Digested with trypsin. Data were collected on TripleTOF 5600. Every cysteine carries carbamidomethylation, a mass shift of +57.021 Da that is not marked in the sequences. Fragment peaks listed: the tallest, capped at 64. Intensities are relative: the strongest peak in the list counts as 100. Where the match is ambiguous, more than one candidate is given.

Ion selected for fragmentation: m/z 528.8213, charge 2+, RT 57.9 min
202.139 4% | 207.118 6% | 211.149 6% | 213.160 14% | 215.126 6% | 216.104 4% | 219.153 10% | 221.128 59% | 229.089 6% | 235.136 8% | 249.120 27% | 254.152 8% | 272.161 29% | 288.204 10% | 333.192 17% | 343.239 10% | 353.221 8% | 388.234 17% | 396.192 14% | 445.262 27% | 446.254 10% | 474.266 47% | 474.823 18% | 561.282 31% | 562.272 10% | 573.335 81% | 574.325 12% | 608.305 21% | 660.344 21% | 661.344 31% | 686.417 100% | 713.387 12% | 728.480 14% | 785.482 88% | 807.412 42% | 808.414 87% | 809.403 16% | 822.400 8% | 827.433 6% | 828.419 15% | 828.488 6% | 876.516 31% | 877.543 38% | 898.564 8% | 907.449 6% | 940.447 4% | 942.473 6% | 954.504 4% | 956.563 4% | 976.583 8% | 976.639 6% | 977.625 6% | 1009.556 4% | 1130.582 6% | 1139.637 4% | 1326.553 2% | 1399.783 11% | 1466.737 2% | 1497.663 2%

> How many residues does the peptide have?
Number of residues: 10.

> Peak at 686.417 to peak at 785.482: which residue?
The step is 99.065; valine (V) has residue mass 99.068 and matches it.

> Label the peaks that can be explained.
288.204: y2 +LR
474.266: y4 +GE
573.335: y5 +V
686.417: y6 +L
785.482: y7 +V
898.564: y8 +I
272.161: b3 +TGI
254.152: b3-H2O
353.221: b4-H2O

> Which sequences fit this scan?
TGIVLVGELR, probability 0.99

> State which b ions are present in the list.
b3.

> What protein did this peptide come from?
Protein FAM98B-like (GSONMT00034820001, A0A060XMT9), residues 54 to 63.

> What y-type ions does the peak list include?
y2, y4, y5, y6, y7 and y8.

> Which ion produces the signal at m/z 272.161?
m/z 272.161 is due to b3, that is, the first 3 residues (TGI), charge 1+.